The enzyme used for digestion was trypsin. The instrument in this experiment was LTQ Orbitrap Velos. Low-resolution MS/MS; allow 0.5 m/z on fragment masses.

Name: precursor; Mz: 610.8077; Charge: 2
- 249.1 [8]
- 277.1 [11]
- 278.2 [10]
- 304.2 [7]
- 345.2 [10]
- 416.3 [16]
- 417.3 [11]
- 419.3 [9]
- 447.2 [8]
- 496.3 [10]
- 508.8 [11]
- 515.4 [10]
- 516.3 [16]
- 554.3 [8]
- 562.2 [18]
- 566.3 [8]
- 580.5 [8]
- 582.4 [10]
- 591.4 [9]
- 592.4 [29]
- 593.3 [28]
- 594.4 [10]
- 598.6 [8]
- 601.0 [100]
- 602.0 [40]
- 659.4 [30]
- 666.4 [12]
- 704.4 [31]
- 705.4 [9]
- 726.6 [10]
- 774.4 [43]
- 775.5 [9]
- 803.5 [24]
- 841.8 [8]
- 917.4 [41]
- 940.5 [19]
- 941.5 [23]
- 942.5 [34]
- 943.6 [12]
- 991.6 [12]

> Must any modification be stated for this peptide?
Yes, the peptide bears methylation on E4.

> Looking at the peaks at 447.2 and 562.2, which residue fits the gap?
Gap: 115.0 | Match: aspartate (D) | Residue mass: 115.0

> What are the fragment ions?
y3 +GLR 345.2
y4 +A 416.3
y5 +V 515.4
y7 +GS 659.4
y8 +D 774.4
y9 +E[+14.0157] 917.4
y10^2 +V 508.8
b3 +FGV 304.2
b4 +E[+14.0157] 447.2
b5 +D 562.2
a4 419.3
y8 13C 775.5

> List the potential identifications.
FGVE[+14.0157]DGSVAGLR (good, 90%)

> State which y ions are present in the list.
y3, y4, y5, y7, y8, y9 and y10.